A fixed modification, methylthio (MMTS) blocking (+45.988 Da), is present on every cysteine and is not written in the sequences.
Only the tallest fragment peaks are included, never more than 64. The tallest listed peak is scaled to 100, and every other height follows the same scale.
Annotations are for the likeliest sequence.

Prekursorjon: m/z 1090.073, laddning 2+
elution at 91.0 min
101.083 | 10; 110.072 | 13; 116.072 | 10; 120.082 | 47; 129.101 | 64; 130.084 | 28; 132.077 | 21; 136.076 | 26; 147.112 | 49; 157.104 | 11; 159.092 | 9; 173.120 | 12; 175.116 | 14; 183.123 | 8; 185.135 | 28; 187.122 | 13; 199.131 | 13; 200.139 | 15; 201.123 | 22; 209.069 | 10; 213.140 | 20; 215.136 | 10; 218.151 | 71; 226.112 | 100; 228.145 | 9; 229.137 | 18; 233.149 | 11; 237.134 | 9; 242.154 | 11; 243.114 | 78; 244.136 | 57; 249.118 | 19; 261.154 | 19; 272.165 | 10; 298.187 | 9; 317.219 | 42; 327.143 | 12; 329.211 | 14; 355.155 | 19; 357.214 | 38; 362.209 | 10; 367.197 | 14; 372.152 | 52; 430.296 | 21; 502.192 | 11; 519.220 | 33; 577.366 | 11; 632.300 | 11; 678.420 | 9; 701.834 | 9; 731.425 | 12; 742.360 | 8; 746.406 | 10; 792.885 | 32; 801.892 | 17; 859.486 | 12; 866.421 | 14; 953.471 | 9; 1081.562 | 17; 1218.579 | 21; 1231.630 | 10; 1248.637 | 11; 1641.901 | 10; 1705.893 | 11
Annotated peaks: 120.08 immonium F, 129.10 y1-H2O, 130.08 y1-NH3, 147.11 y1, 200.14 y2-H2O, 201.12 y2-NH3, 218.15 y2, 317.22 y3, 362.21 internal TFL, 372.15 b3, 430.30 y4, 502.19 b4-NH3, 519.22 b4, 577.37 y5, 632.30 b5, 678.42 y6, 701.83 b12²⁺, 742.36 b13-H2O²⁺, 792.89 b14-H2O²⁺, 801.89 b14²⁺, 866.42 b15-H2O²⁺, 1081.56 parent-NH3²⁺, 1218.58 b10
Leading candidate: NQEFIEATREPSVTFLVAK
How sure: 99%
Runners-up: none in contention
Molecular formula: C98H155N25O31 | Residues whose order the peaks leave open: N1-E3, E6-E10, P11-S12

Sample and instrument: In terms of species, the sample is from Solanum tuberosum. Recorded for this sample: material: tuber tissue. Proteolysis: trypsin. MS instrument: Q Exactive.